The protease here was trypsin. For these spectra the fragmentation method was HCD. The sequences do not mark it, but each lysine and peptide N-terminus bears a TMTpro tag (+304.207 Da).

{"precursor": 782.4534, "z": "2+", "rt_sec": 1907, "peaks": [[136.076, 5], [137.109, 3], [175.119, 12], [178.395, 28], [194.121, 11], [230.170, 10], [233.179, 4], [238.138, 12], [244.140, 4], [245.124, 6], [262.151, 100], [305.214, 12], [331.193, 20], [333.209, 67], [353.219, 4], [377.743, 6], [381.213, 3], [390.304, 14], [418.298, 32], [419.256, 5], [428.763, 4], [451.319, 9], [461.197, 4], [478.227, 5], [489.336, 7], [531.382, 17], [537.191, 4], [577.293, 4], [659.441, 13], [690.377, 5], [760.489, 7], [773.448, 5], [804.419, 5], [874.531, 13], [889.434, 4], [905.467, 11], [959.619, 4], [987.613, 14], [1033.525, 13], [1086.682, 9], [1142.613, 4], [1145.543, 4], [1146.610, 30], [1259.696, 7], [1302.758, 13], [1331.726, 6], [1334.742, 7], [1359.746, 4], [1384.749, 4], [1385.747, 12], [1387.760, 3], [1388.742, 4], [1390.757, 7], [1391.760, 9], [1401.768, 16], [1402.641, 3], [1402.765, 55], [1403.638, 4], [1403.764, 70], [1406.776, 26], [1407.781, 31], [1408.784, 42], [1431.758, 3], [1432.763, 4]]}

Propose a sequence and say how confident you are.
- LLQTNIVTDSR - 0.99

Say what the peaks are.
y(1) at 175.119, y(2)-H2O at 244.140, y(2)-NH3 at 245.124, y(2) at 262.151, intact tag at 305.214, a(1) at 390.304, b(1) at 418.298, y(4)-NH3 at 461.197, y(4) at 478.227, b(2) at 531.382, y(5) at 577.293, b(3) at 659.441, y(6) at 690.377, b(4) at 760.489, p-H2O++ at 773.448, y(7) at 804.419, b(5) at 874.531, y(8) at 905.467, a(6) at 959.619, b(6) at 987.613, y(9) at 1033.525, b(7) at 1086.682, y(10) at 1146.610, b(9) at 1302.758

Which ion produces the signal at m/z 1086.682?
Peak m/z 1086.682 -> b(7): the first 7 residues (LLQTNIV), charge 1+.

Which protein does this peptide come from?
Transcriptional regulatory protein RXT2 (RXT2, P38255), residues 100 to 110.